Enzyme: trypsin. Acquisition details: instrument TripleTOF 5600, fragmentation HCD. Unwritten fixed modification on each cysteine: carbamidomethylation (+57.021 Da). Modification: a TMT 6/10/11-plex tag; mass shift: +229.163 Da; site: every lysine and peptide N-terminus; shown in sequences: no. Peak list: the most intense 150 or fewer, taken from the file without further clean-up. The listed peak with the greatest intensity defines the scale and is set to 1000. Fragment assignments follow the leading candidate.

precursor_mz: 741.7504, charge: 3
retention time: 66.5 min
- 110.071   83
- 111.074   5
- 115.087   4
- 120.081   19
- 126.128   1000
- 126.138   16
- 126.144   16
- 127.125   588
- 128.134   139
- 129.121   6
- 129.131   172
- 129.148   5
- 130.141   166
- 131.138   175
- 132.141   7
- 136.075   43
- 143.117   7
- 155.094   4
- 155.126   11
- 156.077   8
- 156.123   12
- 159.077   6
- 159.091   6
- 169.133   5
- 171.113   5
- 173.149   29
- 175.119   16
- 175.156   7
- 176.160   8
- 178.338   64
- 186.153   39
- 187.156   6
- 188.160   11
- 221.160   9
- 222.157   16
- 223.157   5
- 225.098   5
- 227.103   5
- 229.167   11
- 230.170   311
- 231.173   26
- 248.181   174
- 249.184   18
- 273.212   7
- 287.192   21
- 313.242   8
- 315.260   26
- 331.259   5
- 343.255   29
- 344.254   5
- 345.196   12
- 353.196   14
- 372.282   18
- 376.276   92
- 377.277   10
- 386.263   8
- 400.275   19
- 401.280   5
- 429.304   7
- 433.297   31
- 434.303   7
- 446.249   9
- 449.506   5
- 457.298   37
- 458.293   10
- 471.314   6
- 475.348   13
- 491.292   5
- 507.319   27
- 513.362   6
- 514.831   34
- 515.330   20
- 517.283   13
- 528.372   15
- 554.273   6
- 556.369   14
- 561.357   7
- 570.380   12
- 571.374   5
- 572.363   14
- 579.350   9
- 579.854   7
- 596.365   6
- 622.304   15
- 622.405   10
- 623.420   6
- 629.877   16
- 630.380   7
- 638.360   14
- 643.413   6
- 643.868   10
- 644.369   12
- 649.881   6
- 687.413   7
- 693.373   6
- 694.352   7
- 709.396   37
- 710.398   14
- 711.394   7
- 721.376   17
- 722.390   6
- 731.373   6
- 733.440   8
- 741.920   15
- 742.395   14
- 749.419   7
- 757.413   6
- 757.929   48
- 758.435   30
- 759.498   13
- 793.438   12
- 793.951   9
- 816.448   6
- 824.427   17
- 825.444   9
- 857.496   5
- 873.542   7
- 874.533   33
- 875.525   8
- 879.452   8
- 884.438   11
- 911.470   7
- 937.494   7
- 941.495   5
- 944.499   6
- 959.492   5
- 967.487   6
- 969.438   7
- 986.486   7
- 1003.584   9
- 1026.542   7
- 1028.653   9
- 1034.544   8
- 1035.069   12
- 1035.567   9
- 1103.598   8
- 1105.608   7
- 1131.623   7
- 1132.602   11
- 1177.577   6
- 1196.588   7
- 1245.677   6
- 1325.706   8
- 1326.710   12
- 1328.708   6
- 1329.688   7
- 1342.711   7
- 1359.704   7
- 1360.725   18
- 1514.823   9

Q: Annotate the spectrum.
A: 376.276 is y1 | 507.319 is y2 | 638.360 is y3 | 709.396 is y4 | 824.427 is y5 | 937.494 is y6 | 343.255 is b1 | 457.298 is b2 | 556.369 is b3 | 1028.653 is b5 | 514.831 is b5 2+ | 579.350 is b6 2+ | 643.868 is b7 2+ | 757.929 is b9 2+ | 793.438 is b10 2+ | 1177.577 is y8-H2O | 825.444 is y10-H2O 2+ | 749.419 is b9-NH3 2+ | 315.260 is a1 | 429.304 is a2 | 528.372 is a3 | 571.374 is internal NVK | 572.363 is internal VKN(deam) | 230.170 is cleaved tag | 126.128 is tag reporter | 127.125 is tag reporter | 128.134 is tag reporter | 129.131 is tag reporter | 130.141 is tag reporter | 131.138 is tag reporter | 132.141 is tag reporter M+1 | 231.173 is cleaved tag M+1 | 344.254 is b1 M+1 | 377.277 is y1 M+1 | 515.330 is b5 2+ M+1 | 579.854 is b6 2+ M+1 | 644.369 is b7 2+ M+1 | 710.398 is y4 M+1 | 758.435 is b9 2+ M+1

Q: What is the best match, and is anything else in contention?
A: LNVKN(deam)EELDAMMK
Reliability: 99%
Also possible: n/a

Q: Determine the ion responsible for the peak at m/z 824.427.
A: The ion at m/z 824.427 is y5, corresponding to the last 5 residues (DAMMK), charge 1+.